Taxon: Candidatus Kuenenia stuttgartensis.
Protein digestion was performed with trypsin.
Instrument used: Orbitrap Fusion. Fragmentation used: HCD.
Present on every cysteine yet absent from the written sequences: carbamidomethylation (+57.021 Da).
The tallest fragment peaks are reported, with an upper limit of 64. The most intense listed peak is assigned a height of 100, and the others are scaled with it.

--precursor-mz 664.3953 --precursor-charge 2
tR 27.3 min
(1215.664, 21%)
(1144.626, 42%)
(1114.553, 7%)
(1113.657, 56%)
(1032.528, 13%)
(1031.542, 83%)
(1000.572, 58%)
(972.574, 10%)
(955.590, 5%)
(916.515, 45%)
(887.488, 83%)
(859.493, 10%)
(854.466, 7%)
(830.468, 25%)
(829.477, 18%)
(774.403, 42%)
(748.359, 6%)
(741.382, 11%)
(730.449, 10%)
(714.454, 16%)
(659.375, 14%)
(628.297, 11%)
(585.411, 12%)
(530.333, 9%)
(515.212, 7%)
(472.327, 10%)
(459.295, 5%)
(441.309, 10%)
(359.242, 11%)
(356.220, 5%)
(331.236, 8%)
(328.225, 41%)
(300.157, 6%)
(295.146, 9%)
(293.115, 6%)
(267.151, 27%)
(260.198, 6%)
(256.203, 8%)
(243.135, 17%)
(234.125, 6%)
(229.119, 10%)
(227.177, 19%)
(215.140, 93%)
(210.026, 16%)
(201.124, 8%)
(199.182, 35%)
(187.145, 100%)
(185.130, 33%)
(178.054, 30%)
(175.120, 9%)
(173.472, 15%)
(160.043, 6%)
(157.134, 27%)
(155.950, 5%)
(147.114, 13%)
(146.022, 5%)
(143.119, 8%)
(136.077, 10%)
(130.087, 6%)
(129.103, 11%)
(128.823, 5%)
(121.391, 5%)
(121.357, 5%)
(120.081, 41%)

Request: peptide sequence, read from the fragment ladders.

From precursor m/z 664.3953 and charge 2+, the neutral mass comes to 1326.776 Da.

y series, read from the C-terminus, starting from water plus a proton (19.018):
y1 147.114: +128.096 = K
y2 260.198: +113.084 = L/I
y3 331.236: +71.038 = A
y4 459.295: +128.059 = Q
y5 530.333: +71.038 = A
y6 659.375: +129.042 = E
y7 774.403: +115.028 = D
y8 887.488: +113.085 = L/I
y9 1000.572: +113.084 = L/I
y10 1113.657: +113.085 = L/I
Mass difference, last y ion to MH+: 214.13 = maybe L/I + T; order not shown

b ions in order from the N-terminus, measured from a proton (1.007):
b2 215.140: +214.133 = maybe L/I + T; order not shown
b3 328.225: +113.085 = L/I
b4 441.309: +113.084 = L/I

Sequence with mass gaps: [214.133]LLLDEAQALK. L stands for leucine or isoleucine, which have the same mass.

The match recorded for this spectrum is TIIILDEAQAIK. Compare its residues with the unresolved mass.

TI weighs 214.132, for the gap of 214.133.
The whole peptide comes to 1326.776 Da, against 1326.776 measured.

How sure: high
Fragment assignments: a2 187.145, b2 215.140, y8 887.488, y9 1000.572, y10 1113.657, y7 774.403, b3 328.225, int(II-CO) 199.182, int(AI) 185.130, int(AI-CO) 157.134, int(II) 227.177, y6 659.375, y1 147.114, y1-H2O 129.103, int(LD) 229.119, b4 441.309, y5 530.333, y3 331.236, int(LD-CO) 201.124, y2 260.198, y1-NH3 130.087, y4 459.295